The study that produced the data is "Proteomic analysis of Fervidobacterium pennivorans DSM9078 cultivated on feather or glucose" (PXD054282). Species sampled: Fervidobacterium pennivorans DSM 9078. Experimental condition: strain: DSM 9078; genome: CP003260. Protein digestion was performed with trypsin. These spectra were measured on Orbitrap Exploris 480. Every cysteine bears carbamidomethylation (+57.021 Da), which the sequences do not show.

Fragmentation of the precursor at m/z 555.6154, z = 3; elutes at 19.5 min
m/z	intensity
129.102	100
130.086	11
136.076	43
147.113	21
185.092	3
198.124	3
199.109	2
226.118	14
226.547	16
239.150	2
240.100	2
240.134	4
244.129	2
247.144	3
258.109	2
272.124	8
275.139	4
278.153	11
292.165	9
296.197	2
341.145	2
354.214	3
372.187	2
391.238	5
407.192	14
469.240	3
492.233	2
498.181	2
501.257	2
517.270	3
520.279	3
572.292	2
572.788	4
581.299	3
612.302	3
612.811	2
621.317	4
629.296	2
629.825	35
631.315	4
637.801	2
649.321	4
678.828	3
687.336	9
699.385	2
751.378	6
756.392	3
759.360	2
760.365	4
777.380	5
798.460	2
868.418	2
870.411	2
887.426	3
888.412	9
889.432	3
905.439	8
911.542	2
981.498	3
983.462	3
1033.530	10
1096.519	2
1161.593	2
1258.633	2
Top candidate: YKDPQKQQEELMK (almost certain)
Chemical formula: C72H117N19O24S | Cleavages seen: 12 of 12 | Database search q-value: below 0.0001 | Protein's organism: Fervidobacterium pennivorans | Order not fixed by the main ion series: none
What each peak is: y1-H2O at 129.102, y1-NH3 at 130.086, imm Y at 136.076, y1 at 147.113, PQ-CO internal at 198.124, PQ internal at 226.118, QE-H2O internal at 240.100, KD internal at 244.129, QE internal at 258.109, b2-NH3 at 275.139, y2 at 278.153, b2 at 292.165, DPQ internal at 341.145, PQK internal at 354.214, b6-NH3++ at 372.187, y3 at 391.238, b3 at 407.192, KDPQ internal at 469.240, y12+++ at 501.257, y8++ at 517.270, y4 at 520.279, y9-H2O++ at 572.292, y9-NH3++ at 572.788, y9++ at 581.299, y10-NH3++ at 621.317, b10-NH3++ at 629.296, y10++ at 629.825, y5-H2O at 631.315, b10++ at 637.801, y5 at 649.321, y11-NH3++ at 678.828, y11++ at 687.336, y6 at 777.380, y7-H2O at 887.426, y7-NH3 at 888.412, y7 at 905.439, y8 at 1033.530, y9 at 1161.593, y10 at 1258.633